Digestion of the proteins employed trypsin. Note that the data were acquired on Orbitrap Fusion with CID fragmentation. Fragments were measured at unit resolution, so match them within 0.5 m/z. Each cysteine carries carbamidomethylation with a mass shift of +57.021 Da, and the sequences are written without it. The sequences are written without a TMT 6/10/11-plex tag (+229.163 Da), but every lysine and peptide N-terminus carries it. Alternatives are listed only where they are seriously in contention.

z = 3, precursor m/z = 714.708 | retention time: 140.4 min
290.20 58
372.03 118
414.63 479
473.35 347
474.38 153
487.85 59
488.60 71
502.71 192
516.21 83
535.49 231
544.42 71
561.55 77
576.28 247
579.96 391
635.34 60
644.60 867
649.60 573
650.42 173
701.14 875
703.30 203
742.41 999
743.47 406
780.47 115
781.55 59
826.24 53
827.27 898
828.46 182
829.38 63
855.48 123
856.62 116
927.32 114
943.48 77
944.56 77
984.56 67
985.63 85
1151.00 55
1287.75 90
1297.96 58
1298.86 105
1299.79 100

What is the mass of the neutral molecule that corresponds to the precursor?
Take the m/z, subtract 1.00728, multiply what remains by 3, and you get 2141.102 Da.

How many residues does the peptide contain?
It contains 16 residues.

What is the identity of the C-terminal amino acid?
Residue: arginine (R).

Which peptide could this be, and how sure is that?
QQFFYSGAEIPELLDR
ID confidence: firm, 99%

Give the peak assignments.
mz,ion
290.20,y2
372.03,y6++
516.21,y4
544.42,b7++
579.96,b8++
635.34,b9-H2O++
644.60,b9++
701.14,b10++
742.41,y6
743.47,y6 iso1
780.47,b4
781.55,b4 iso1
855.48,y7
927.32,b14++
943.48,b5
1287.75,b9

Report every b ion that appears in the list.
b4, b5, b7, b8, b9, b10 and b14.